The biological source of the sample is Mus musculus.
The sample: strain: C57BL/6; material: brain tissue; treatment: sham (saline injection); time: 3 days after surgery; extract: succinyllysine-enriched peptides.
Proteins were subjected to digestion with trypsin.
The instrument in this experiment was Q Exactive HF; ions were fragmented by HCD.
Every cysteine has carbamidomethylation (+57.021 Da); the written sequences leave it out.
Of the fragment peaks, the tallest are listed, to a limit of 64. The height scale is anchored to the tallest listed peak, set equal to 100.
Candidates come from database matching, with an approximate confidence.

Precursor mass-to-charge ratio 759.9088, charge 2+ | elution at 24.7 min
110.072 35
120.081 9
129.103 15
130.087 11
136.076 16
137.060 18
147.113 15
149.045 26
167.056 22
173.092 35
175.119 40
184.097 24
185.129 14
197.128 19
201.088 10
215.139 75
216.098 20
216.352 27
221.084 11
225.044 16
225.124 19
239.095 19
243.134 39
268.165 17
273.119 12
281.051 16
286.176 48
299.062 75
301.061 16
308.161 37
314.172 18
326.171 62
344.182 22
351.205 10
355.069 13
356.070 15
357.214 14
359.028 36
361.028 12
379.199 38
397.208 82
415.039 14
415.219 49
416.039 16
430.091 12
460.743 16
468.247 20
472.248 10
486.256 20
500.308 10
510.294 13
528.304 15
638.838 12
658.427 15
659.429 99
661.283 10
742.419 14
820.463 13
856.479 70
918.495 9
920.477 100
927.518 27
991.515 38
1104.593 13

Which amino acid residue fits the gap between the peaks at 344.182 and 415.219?
The gap is 71.037, which matches alanine (A), residue mass 71.037.

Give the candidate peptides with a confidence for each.
1. EITALAPSTM(+15.99)K(+100.02)IK, probability 0.99

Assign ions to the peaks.
129.103 y1-H2O
130.087 y1-NH3
147.113 y1
215.139 a2
225.124 b2-H2O
243.134 b2
268.165 int(ITA-H2O)
286.176 int(ITA)
326.171 b3-H2O
344.182 b3
357.214 int(TALA)
397.208 b4-H2O
415.219 b4
460.743 y7²⁺
500.308 a5
510.294 b5-H2O
528.304 b5
661.283 int(PSTM(+15.99)K(+100.02))
856.479 y7-CH4SO
920.477 y7
927.518 y8-CH4SO
991.515 y8
1104.593 y9

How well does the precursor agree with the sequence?
The calculated m/z comes out at 759.9078, for an error of +1.3 ppm.

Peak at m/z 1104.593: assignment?
That's y9 at m/z 1104.593, in other words the last 9 residues (LAPSTMKIK), charge 1+.

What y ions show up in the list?
y1, y7, y8 and y9.